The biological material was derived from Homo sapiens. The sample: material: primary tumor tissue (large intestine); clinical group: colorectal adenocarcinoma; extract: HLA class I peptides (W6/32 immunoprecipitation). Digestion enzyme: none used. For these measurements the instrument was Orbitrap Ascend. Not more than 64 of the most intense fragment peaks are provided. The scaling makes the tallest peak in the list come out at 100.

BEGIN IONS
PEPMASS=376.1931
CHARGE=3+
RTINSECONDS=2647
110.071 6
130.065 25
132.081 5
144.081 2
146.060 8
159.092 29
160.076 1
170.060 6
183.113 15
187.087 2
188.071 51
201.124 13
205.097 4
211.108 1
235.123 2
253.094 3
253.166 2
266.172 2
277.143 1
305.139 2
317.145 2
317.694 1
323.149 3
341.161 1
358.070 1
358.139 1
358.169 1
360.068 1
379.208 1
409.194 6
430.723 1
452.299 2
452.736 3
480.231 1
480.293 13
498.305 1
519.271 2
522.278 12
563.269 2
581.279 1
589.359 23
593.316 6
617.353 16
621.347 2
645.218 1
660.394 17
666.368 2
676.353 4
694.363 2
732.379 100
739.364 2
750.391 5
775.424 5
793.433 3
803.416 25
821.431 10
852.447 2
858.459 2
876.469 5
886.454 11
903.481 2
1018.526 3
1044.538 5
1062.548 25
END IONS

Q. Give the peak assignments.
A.
y1 +W: 205.097
b4: 498.305
b6 +HD: 750.391
b7 +A: 821.431
y1-H2O: 187.087
b2-H2O: 211.108
b4-H2O: 480.293
b5-H2O: 617.353
b6-H2O: 732.379
b7-H2O: 803.416
b8-H2O²⁺: 452.736
a2: 201.124
a7: 793.433
internal HD: 253.094
internal RHD: 409.194
internal RHDA: 480.231
internal IRHD: 522.278
imm(H): 110.071
imm(W): 159.092

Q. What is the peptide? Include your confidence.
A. {"EVIRHDATW": "almost certain, 99%"}

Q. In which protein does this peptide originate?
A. DDB1- and CUL4-associated factor 15 (DCAF15, Q66K64), residues 456 to 464.